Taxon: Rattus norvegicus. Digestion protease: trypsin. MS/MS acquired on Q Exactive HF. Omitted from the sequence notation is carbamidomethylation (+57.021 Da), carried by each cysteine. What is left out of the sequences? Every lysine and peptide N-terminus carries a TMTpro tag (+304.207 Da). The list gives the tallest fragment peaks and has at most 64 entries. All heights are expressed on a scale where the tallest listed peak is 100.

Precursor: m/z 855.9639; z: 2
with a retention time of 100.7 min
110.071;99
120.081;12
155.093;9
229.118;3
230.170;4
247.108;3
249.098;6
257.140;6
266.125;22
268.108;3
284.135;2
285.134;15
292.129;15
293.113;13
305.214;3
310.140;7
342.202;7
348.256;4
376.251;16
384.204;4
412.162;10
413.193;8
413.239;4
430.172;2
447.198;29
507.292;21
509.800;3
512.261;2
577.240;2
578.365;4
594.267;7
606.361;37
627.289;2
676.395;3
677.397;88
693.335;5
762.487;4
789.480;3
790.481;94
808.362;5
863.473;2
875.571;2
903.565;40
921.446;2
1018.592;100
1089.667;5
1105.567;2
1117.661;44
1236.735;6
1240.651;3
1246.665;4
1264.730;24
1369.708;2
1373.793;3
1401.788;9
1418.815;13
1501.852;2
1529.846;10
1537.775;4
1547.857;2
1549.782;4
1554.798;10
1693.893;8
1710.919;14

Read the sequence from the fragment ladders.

The 2+ precursor ion, m/z 855.9639, has neutral mass 1709.913 Da.

y series, read from the C-terminus, starting from water plus a proton (19.018):
y2 310.140: +291.122 = possibly Q + Y (order not shown)
y3 447.198: +137.058 = H
y4 594.267: +147.069 = F
y5 693.335: +99.068 = V
y6 808.362: +115.027 = D
y7 921.446: +113.084 = L/I
y9 1105.567: +184.121 = possibly A + L/I (order not shown)
Difference between MH+ and the last y ion: 605.35 = a stretch that the mass alone does not identify

b series, read from the N-terminus, starting from a proton (1.007):
b1 376.251: +375.244 = A with the terminal +304.21
b2 507.292: +131.041 = M
b3 606.361: +99.069 = V
b4 677.397: +71.036 = A
b5 790.481: +113.084 = L/I
b6 903.565: +113.084 = L/I
b7 1018.592: +115.027 = D
b8 1117.661: +99.069 = V
b9 1264.730: +147.069 = F
b10 1401.788: +137.058 = H
b11 1529.846: +128.058 = Q
Taking water and the last b ion from MH+ leaves 163.06 = Y

Sequence matched: AMVALIDVFHQY (theoretical mass 1709.914 Da). The steps do not tell L from I, so the letters chosen there are not shown by the ladders.

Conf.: near certain, 99%
Marked peaks: Imm-H at 110.071, Imm-F at 120.081, ID internal at 229.118, FH-CO internal at 257.140, HQ internal at 266.125, FH internal at 285.134, y2-H2O at 292.129, y2-NH3 at 293.113, tag ion at 305.214, y2 at 310.140, LID internal at 342.202, a1 at 348.256, b1 at 376.251, VFH internal at 384.204, FHQ internal at 413.193, ALID internal at 413.239, y3-NH3 at 430.172, y3 at 447.198, b2 at 507.292, VFHQ internal at 512.261, y4-NH3 at 577.240, a3 at 578.365, y4 at 594.267, b3 at 606.361, b4 at 677.397, y5 at 693.335, a5 at 762.487, b5 at 790.481, y6 at 808.362, a6 at 875.571, b6 at 903.565, y7 at 921.446, b7 at 1018.592, a8 at 1089.667, y9 at 1105.567, b8 at 1117.661, a9 at 1236.735, b9 at 1264.730, a10 at 1373.793, b10 at 1401.788, a11 at 1501.852, b11 at 1529.846, precursor at 1710.919